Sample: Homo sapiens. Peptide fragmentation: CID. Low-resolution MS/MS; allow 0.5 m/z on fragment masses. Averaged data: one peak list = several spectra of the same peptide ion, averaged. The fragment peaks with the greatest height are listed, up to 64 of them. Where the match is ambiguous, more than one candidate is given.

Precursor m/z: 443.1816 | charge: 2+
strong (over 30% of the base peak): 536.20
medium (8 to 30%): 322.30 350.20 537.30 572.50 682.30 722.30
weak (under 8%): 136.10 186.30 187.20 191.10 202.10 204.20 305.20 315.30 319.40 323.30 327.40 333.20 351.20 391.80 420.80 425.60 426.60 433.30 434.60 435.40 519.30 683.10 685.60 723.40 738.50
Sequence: YWCNDGK
Estimated confidence: confident, 99%
Modifications: none
Molecular formula: C39H52N10O12S
Calculated mass: 884.3487 Da
Intensity explained: 74%
Protein: Lysozyme C (LYZ, P61626)
Organism: Homo sapiens
Order not shown by the fragments: N4-D5, G6-K7
Fragment annotation: 187.20: y2-NH3 | 204.20: y2 | 322.30: a2 | 350.20: b2 | 351.20: b2 M+1 | 433.30: y4 | 536.20: y5 | 537.30: y5 M+1 | 682.30: b5 | 722.30: y6 | 723.40: y6 M+1